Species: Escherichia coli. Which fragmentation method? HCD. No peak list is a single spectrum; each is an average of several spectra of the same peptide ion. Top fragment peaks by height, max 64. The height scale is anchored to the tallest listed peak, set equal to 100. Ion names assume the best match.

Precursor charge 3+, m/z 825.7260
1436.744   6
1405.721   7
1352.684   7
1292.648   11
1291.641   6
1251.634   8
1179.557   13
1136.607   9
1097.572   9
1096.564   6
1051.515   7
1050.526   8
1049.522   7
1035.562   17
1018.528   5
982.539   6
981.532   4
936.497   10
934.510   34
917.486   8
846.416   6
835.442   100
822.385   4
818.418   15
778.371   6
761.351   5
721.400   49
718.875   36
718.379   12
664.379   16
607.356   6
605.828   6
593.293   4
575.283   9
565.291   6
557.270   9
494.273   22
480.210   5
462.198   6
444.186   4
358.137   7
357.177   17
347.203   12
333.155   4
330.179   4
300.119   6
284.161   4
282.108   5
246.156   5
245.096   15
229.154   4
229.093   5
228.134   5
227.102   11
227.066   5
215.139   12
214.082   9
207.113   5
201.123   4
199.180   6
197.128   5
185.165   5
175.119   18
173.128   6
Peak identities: 173.128 -> internal-TV-CO, 175.119 -> y1, 197.128 -> internal-TL-H2O, 201.123 -> internal-TV, 214.082 -> b3-H2O, 215.139 -> internal-TL, 228.134 -> internal-GGL, 229.093 -> internal-NGG, 246.156 -> y2, 330.179 -> y3-NH3, 347.203 -> y3, 357.177 -> internal-LN(deam)AG, 462.198 -> b5-H2O, 480.210 -> b5, 494.273 -> y4, 565.291 -> a6, 575.283 -> b6-H2O, 593.293 -> b6, 607.356 -> y5, 664.379 -> y6, 721.400 -> y7, 761.351 -> b8-H2O, 818.418 -> y8-NH3, 835.442 -> y8, 917.486 -> y9-NH3, 934.510 -> y9, 1018.528 -> y10-NH3, 1035.562 -> y10, 1136.607 -> y11, 1251.634 -> y12, 1352.684 -> y13
Leading candidate: GSSFTLN(deam)AGDTATDTTVNGGLFTAR [high]
Molecular formula: C104H163N29O41
Bonds covered: 15 of 24